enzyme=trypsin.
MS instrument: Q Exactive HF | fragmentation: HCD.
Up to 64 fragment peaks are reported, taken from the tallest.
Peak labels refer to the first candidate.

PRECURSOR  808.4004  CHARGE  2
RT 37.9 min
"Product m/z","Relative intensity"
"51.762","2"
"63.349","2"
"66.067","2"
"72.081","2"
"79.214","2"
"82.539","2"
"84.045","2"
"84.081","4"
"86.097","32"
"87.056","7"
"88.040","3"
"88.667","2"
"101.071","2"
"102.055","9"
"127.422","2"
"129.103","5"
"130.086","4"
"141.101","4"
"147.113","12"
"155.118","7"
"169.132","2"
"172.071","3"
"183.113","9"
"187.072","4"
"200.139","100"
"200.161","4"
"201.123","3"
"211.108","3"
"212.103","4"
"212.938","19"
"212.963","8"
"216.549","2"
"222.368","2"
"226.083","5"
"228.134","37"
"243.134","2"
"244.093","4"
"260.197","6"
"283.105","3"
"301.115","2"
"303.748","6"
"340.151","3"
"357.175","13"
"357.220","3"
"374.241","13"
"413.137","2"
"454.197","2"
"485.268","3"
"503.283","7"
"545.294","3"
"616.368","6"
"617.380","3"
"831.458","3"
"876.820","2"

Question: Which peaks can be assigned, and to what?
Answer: y1 +K = 147.113, y2 +L = 260.197, y3 +N = 374.241, y4 +E = 503.283, y5 +L = 616.368, y7 +SQ = 831.458, b2 +NI = 228.134, b3 +E = 357.175, y1-H2O = 129.103, y1-NH3 = 130.086, y4-H2O = 485.268, b2-NH3 = 211.108, b3-NH3 = 340.151, b4-NH3 = 454.197, a1 = 87.056, a2 = 200.139, NG internal = 172.071, GE internal = 187.072, EN-H2O internal = 226.083, IE internal = 243.134, EN internal = 244.093, ENG-H2O internal = 283.105, ENG internal = 301.115, imm. E-H2O = 84.045, imm. K-NH3 = 84.081, imm. L/I = 86.097, imm. Q = 101.071, imm. E = 102.055

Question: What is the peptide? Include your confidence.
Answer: NIENGEQSQLENLK, probability 99%